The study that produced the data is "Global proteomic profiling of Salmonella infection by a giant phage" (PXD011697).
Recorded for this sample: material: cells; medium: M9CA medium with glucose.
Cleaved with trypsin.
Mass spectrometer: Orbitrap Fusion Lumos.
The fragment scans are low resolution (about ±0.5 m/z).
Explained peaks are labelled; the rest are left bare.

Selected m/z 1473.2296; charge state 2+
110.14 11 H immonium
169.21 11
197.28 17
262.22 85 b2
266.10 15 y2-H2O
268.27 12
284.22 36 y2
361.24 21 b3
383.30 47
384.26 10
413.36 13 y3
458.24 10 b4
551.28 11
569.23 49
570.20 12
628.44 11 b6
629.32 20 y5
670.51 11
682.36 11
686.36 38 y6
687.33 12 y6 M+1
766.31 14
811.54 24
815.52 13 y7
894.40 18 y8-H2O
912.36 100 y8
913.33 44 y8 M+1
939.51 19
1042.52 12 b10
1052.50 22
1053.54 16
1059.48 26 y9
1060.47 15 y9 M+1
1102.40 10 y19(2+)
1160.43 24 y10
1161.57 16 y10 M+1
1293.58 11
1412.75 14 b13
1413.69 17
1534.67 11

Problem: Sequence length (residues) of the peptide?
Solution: 26 residues long.

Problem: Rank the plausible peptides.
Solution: FNVPVADADLEKLPYITFPEGSEEHK
P(correct): 0.99

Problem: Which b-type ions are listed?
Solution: b2, b3, b4, b6, b10 and b13.